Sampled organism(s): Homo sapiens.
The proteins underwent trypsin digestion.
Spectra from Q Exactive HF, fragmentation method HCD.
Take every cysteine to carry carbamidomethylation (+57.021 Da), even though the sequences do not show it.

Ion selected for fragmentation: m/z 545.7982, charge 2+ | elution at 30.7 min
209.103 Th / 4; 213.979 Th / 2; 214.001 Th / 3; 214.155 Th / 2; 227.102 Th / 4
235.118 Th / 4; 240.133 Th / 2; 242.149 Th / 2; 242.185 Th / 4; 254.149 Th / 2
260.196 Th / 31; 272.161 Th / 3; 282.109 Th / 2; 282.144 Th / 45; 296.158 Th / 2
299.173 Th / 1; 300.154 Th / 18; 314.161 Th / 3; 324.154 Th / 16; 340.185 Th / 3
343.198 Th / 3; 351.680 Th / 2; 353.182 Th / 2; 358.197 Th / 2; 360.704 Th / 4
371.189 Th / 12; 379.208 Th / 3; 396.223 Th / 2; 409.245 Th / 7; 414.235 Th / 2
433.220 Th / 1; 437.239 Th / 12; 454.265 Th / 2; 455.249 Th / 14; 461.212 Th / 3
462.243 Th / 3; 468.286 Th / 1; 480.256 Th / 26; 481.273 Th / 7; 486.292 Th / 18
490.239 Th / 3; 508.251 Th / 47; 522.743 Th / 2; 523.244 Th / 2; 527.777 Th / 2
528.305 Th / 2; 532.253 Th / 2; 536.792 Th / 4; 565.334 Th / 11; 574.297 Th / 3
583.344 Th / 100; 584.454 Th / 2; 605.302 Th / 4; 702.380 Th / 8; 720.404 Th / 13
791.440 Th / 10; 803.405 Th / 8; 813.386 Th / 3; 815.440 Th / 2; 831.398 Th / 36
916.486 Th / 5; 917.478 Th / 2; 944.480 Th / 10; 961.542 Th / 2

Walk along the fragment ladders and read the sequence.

The neutral mass is 1089.582 Da for the 2+ precursor at m/z 545.7982.

y ions in order from the C-terminus, measured from water plus a proton (19.018):
y2 260.196: +241.178 = maybe K + L/I; order not shown
y4 486.292: +226.096 = maybe E + P; order not shown
y5 583.344: +97.052 = P
y6 720.404: +137.060 = H
y7 791.440: +71.036 = A
y 961.542: +170.102 = maybe A + V, or G + L/I; order not shown
Going from the last y ion to the whole peptide (MH+): 129.05 = a gap consistent with E

In the b series, reading runs from the N-terminus and begins at a proton (1.007):
b2 300.154: +299.147 = maybe L/I + W; order not shown
b3 371.189: +71.035 = A
b4 508.251: +137.062 = H
b5 605.302: +97.051 = P
b7 831.398: +226.096 = maybe E + P; order not shown
b8 944.480: +113.082 = L/I
Subtracting water and the last b ion from MH+: 128.10 = K

What the steps support is {129.05}{170.102}AHP{226.096}LK; they leave the rest open. Each L may be isoleucine.

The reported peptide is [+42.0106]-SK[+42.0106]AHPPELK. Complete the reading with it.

129.05: [+42.0106]-S, 129.043 by calculation
170.102: K[+42.0106], 170.106 by calculation
226.096: PE, 226.095 by calculation
The whole peptide comes to 1089.582 Da, against 1089.582 measured.

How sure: 99%
Peaks accounted for: internal AH at 209.103, internal K[+42.0106]A-CO at 214.155, internal PE at 227.102, internal HP at 235.118, internal K[+42.0106]A at 242.149, y2-H2O at 242.185, y2 at 260.196, a2 at 272.161, b2-H2O at 282.144, b2 at 300.154, internal PPE at 324.154, internal PEL at 340.185, a3 at 343.198, b6(2+) at 351.680, b3-H2O at 353.182, y6(2+) at 360.704, b3 at 371.189, internal K[+42.0106]AH at 379.208, y7(2+) at 396.223, internal PPEL at 437.239, internal HPPE at 461.212, y4-H2O at 468.286, a4 at 480.256, y8(2+) at 481.273, y4 at 486.292, b4-H2O at 490.239, b4 at 508.251, prec-H2O(2+) at 536.792, y5-H2O at 565.334, y5 at 583.344, b5 at 605.302, y6 at 720.404, y7 at 791.440, a7 at 803.405, b7-H2O at 813.386, b7 at 831.398, a8 at 916.486, b8 at 944.480, y8 at 961.542